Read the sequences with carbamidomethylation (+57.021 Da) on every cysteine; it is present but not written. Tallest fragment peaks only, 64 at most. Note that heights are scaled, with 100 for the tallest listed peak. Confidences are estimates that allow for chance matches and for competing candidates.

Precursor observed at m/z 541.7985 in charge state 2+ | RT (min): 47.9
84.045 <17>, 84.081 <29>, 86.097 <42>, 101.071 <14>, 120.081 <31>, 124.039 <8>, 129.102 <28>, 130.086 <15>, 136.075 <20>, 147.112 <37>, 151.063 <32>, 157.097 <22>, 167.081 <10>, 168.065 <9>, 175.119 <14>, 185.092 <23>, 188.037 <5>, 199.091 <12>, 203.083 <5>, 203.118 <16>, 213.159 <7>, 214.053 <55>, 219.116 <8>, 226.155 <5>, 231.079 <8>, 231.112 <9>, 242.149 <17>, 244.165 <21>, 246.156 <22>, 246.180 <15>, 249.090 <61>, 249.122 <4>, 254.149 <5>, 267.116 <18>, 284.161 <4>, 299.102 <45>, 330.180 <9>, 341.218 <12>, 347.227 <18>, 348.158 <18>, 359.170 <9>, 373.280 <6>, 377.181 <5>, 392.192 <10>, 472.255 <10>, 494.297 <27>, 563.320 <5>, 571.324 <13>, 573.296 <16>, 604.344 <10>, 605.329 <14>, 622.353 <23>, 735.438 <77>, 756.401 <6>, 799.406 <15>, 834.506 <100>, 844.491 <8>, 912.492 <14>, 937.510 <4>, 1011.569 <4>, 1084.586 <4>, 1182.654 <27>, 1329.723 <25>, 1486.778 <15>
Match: TM[Oxidation]VLQFTVK - high
Formula: C49H83N11O14S | Calculated monoisotopic mass: 1081.5842 Da | Precursor mass error: -1.6 ppm | Share of listed intensity explained: 56% | Observed mass: 1081.582 Da | Order taken from the database: T1-M2
Assignments:
84.05,imm. Q-NH3
84.08,imm. K-NH3
86.10,imm. L/I
101.07,imm. Q
120.08,imm. F
129.10,y1-H2O
130.09,y1-NH3
147.11,y1
185.09,b2-CH4SO
213.16,internal-VL
231.08,b2-H2O
231.11,internal-FT-H2O
242.15,internal-LQ
246.18,y2
249.09,b2
249.12,internal-FT
284.16,b3-CH4SO
341.22,internal-VLQ
347.23,y3
348.16,b3
359.17,internal-QFT-H2O
377.18,internal-QFT
494.30,y4
604.34,y5-H2O
605.33,y5-NH3
622.35,y5
735.44,y6
834.51,y7

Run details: Species sampled: Schistosoma mansoni. Sample conditions: material: esophageal fragment of adult worm; time: adult, 45 days after mouse infection. The sample was digested using trypsin. For these measurements the instrument was Q Exactive HF.